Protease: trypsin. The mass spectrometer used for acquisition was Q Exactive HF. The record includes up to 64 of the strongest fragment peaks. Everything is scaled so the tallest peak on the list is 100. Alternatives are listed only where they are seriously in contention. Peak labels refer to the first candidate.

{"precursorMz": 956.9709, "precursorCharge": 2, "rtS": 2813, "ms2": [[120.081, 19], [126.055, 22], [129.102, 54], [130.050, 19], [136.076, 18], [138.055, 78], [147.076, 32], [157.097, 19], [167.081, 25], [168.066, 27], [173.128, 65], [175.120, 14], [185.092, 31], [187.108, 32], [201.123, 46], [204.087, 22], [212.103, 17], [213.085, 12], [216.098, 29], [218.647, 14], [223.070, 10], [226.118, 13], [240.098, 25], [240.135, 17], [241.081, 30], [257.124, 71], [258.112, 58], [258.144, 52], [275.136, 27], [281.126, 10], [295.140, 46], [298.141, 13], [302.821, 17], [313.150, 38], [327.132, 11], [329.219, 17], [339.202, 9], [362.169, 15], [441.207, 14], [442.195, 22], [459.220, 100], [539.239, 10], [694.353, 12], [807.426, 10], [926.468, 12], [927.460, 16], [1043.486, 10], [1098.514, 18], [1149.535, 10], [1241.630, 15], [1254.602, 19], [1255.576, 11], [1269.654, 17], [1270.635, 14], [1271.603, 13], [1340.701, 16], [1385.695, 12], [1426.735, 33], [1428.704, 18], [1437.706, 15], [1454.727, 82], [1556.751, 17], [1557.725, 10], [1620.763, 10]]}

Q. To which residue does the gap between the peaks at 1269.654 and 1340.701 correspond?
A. The gap is 71.047, which matches alanine (A), residue mass 71.037.

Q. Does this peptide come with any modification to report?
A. Modifications to report: none.

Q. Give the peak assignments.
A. 147.076 -> y1, 275.136 -> y2, 362.169 -> y3, 459.220 -> y4, 1043.486 -> y9, 1271.603 -> y11, 1556.751 -> y14, 201.123 -> b2, 258.144 -> b3, 1269.654 -> b12, 1340.701 -> b13, 1454.727 -> b14, 130.050 -> y1-NH3, 257.124 -> y2-H2O, 258.112 -> y2-NH3, 441.207 -> y4-H2O, 442.195 -> y4-NH3, 240.135 -> b3-H2O, 339.202 -> b4-H2O, 1437.706 -> b14-NH3, 173.128 -> a2, 1426.735 -> a14, 129.102 -> int. GV-CO, 157.097 -> int. GV, 167.081 -> int. PS-H2O, 185.092 -> int. PS, 212.103 -> int. NP, 216.098 -> int. SQ, 295.140 -> int. PSQ-H2O, 313.150 -> int. PSQ

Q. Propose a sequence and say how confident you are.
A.
1) SLGVGDLVERNEANPSQQ (prob. 99%)

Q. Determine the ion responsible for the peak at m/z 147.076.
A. The ion y1 accounts for m/z 147.076: the last residue (Q), charge 1+.